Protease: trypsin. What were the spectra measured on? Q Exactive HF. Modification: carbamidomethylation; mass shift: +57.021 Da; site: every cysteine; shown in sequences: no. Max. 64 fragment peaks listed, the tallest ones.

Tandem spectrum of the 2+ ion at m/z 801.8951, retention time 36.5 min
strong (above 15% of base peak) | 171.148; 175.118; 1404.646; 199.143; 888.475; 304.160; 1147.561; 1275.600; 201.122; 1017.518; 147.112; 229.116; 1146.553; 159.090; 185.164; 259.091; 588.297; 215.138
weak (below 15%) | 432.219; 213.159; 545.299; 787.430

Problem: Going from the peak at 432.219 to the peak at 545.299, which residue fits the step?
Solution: The interval measures 113.080 and matches leucine or isoleucine (L/I), residue mass 113.084.

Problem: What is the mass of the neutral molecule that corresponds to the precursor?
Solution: Result 1601.776 Da; calc: (m/z − 1.00728) × 2.

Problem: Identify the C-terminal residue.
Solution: R, that is, arginine.

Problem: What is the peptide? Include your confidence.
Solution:
1) VVEEEQ(deam)TQ(deam)LLQER [98%]

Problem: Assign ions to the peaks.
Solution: 171.148 [a2], 175.118 [y1], 1404.646 [y11], 199.143 [b2], 888.475 [y7], 304.160 [y2], 1275.600 [y10], 201.122 [internal-VE-CO], 1017.518 [y8], 229.116 [internal-VE], 1146.553 [y9], 259.091 [internal-EE], 432.219 [y3], 545.299 [y4], 787.430 [y6]